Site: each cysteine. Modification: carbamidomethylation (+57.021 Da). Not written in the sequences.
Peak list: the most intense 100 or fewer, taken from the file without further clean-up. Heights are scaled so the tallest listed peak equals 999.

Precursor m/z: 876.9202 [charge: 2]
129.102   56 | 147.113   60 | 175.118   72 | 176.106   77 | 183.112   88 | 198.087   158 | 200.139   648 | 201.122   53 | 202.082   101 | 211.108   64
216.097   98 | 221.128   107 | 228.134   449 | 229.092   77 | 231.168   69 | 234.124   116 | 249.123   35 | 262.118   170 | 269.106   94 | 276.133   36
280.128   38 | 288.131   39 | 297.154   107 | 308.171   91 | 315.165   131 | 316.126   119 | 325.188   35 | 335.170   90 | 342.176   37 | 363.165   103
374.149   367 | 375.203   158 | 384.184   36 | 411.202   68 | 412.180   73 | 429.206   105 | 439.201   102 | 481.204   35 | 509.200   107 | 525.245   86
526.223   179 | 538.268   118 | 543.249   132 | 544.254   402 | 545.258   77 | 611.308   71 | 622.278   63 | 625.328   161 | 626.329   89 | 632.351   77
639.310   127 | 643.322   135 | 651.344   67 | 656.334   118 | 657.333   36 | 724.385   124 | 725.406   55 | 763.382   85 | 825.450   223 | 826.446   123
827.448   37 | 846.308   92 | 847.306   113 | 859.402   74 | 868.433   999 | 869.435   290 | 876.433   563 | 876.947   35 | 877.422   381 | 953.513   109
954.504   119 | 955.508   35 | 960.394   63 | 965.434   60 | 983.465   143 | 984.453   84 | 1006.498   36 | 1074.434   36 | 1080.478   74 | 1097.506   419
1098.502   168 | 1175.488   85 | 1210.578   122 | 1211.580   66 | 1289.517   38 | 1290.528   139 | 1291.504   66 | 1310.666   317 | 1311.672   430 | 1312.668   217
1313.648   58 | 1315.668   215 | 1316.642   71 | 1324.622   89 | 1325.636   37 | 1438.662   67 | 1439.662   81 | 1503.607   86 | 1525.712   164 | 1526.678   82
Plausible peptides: {"NLSNNINDPQVGIHMS": "99%"}
Theoretical neutral mass: 1751.8261 Da | Mass error: -0.1 ppm | Share of listed intensity explained: 51% | Backbone bonds with an ion: 10 of 15 | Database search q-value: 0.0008 | Specificity: one end was not made by the enzyme
Matched peaks:
internal LS-H2O: 183.112
a2: 200.139
internal LS: 201.122
internal SN: 202.082
b2-NH3: 211.108
b2: 228.134
internal NN: 229.092
internal HM: 269.106
b3-H2O: 297.154
internal GIH: 308.171
b3: 315.165
internal SNN: 316.126
internal PQV: 325.188
internal NNI: 342.176
y3: 374.149
b4-H2O: 411.202
b4-NH3: 412.180
b4: 429.206
b5-H2O: 525.245
b5-NH3: 526.223
b5: 543.249
y5: 544.254
y5 M+1: 545.258
internal PQVGIH: 632.351
b6-NH3: 639.310
y6: 643.322
b6: 656.334
b6 M+1: 657.333
y8: 868.433
y8 M+1: 869.435
b9-NH3: 965.434
y9: 983.465
y10-NH3: 1080.478
y10: 1097.506
y10 M+1: 1098.502
y11: 1210.578
y11 M+1: 1211.580
y12: 1324.622
y12 M+1: 1325.636
y13: 1438.662
y13 M+1: 1439.662
y14: 1525.712

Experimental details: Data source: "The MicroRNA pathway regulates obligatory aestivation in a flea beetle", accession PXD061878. Sample organism: Psylliodes chrysocephalus. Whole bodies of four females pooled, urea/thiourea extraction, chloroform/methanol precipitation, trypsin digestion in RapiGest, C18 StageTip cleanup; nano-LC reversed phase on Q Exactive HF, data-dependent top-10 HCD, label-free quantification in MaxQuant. Sample conditions: material: whole body, adult females (pool of 4). Cleaved with trypsin. Fragmented by HCD.